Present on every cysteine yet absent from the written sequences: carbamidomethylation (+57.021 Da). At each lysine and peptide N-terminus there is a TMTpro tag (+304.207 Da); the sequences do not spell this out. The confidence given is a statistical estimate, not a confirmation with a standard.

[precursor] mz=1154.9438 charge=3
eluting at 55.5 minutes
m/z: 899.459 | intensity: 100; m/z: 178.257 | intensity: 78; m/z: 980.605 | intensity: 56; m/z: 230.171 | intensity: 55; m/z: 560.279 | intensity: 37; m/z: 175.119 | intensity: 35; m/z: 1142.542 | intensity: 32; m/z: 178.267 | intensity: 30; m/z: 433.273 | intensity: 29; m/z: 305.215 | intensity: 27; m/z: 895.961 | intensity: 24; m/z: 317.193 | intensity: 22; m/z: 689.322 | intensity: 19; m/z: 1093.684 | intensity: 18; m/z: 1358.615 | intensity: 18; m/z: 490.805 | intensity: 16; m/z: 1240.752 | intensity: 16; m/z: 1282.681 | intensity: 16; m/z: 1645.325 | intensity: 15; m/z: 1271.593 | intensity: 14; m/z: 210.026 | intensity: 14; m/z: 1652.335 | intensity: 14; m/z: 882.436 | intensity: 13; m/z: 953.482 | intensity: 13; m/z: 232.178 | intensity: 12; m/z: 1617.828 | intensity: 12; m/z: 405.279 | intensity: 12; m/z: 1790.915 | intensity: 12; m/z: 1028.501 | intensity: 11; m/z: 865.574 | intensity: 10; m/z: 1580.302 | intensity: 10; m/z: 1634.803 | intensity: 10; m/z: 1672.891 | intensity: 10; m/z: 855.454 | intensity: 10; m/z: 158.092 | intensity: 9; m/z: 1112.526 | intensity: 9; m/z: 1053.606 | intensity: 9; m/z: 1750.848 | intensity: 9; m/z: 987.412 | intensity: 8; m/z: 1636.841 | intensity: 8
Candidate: QKDIFAMDDKSENEPIENEAAR (very high, 99%)
Modified residues: only the fixed ones
Error: +5.1 ppm
Matched intensity: 65%
Protein: Succinate--CoA ligase [GDP-forming] subunit beta, mitochondrial (Suclg2, Q9Z2I8)
Species: Mus musculus
Precursor neutral mass: 3461.810 Da
Residues the ladder does not order: A6-D8, P15-I16, N18-E19
Assigned peaks: 899.459 [y8] | 980.605 [b3] | 560.279 [y5] | 175.119 [y1] | 1142.542 [y10] | 433.273 [b1] | 305.215 [tag ion] | 895.961 [y13++] | 317.193 [y3] | 689.322 [y6] | 1093.684 [b4] | 1358.615 [y12] | 490.805 [b3++] | 1240.752 [b5] | 1282.681 [b14++] | 1271.593 [y11] | 882.436 [y8-NH3] | 953.482 [y14++] | 405.279 [a1] | 1790.915 [y13] | 1028.501 [y9] | 865.574 [b2] | 1672.891 [b9] | 158.092 [y1-NH3]

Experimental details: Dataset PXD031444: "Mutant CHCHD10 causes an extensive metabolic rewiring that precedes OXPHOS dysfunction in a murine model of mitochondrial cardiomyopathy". This sample is of Mus musculus origin. Experimental condition: material: heart. enzyme=trypsin. Fragmentation by HCD; spectra measured on Orbitrap Fusion Lumos.